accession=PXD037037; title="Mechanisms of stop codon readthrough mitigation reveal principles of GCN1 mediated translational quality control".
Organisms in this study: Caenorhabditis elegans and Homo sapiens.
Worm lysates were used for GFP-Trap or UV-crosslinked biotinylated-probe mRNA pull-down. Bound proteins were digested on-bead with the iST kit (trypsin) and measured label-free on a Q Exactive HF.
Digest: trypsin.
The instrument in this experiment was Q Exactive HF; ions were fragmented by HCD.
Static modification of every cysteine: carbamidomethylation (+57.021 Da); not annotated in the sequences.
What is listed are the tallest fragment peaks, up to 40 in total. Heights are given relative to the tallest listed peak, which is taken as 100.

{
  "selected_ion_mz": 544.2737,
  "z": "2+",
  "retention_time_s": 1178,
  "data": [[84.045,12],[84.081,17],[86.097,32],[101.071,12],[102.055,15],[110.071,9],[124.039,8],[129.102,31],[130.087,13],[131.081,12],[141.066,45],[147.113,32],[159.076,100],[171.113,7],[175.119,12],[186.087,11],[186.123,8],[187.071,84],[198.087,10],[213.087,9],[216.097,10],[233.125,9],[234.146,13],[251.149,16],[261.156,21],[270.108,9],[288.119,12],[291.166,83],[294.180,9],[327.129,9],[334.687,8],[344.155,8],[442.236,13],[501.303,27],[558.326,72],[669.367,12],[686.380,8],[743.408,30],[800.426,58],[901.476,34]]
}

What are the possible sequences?
GETGGQGPIGSK
Confidence in the match: 0.99

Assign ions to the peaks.
159.076 a2, 187.071 b2, 291.166 y3, 558.326 y6, 800.426 y9, 901.476 y10, 147.113 y1, 86.097 immonium L/I, 129.102 y1-H2O, 743.408 y8, 501.303 y5, 84.081 immonium K-NH3, 102.055 immonium E, 442.236 y10-H2O^2, 234.146 y2, 130.087 y1-NH3, 84.045 immonium E-H2O, 101.071 immonium Q, 288.119 b3, 186.087 int GQ, 198.087 int TGG-H2O, 216.097 int TGG, 270.108 b3-H2O, 327.129 b4-H2O, 334.687 y7-H2O^2, 344.155 int TGGQ, 686.380 y7, 171.113 int IG

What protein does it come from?
COLlagen structural (dpy-14, G5EEB6, Caenorhabditis elegans), residues 293 to 304.

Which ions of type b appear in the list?
b2 and b3.

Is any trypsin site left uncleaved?
No.